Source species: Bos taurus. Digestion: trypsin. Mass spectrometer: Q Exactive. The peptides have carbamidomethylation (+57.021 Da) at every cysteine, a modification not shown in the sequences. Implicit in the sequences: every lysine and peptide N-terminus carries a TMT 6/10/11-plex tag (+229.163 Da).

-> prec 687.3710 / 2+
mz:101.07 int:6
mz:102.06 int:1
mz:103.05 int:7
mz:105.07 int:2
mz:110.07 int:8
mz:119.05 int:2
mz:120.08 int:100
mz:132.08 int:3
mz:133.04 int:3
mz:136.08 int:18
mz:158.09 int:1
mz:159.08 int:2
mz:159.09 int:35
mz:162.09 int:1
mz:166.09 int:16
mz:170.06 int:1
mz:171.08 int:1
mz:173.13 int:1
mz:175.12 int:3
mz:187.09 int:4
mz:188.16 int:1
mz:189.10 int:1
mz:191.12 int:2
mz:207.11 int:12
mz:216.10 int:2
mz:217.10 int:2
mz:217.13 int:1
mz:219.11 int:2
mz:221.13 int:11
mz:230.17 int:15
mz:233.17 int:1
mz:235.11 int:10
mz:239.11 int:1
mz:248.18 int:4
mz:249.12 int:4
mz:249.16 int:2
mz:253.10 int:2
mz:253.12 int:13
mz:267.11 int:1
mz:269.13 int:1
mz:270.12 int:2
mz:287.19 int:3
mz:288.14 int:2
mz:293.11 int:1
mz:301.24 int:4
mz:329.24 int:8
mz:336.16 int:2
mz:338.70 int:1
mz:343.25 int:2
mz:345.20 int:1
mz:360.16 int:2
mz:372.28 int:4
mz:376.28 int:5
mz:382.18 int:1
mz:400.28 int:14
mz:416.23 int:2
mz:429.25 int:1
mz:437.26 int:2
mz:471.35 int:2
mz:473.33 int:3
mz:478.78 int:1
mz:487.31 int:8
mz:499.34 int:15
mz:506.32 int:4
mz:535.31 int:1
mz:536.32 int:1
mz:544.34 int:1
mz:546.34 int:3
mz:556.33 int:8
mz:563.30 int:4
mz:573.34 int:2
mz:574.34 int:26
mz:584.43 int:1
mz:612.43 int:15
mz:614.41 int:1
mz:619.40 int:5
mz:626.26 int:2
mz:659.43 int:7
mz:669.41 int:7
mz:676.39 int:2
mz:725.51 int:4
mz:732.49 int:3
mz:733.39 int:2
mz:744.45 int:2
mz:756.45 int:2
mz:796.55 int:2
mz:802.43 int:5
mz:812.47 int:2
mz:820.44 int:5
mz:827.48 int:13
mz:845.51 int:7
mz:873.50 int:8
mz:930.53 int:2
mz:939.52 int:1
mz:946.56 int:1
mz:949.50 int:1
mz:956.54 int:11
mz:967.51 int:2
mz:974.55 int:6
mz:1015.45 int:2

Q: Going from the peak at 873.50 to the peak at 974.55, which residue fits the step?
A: The gap amounts to 101.05; the matching residue is threonine (T) at residue mass 101.05.

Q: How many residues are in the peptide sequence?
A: Residues: 10.

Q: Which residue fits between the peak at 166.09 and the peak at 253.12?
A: The interval measures 87.03 and matches serine (S), residue mass 87.03.

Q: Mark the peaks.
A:
166.09 → y1
253.12 → y2
329.24 → b1
400.28 → b2
487.31 → b3
574.34 → b4
873.50 → b6
974.55 → b7
235.11 → y2-H2O
382.18 → y3-H2O
556.33 → b4-H2O
669.41 → b5-H2O
956.54 → b7-H2O
301.24 → a1
372.28 → a2
546.34 → a4
845.51 → a6
946.56 → a7
159.08 → internal AS
221.13 → internal TF-CO
249.12 → internal TF
270.12 → internal WT-H2O
288.14 → internal WT
336.16 → internal TFS
120.08 → F immonium
159.09 → W immonium
230.17 → whole tag

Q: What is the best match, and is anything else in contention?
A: VASSLWTFSF
Assignment confidence: 0.99
Other candidates: none close

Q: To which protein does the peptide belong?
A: Primary amine oxidase, liver isozyme (Q29437), residues 329 to 338; it is shared, with other genes numbering 1.

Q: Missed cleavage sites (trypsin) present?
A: Zero missed sites.

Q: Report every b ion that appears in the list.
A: b1, b2, b3, b4, b6 and b7.

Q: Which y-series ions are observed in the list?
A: y1 and y2.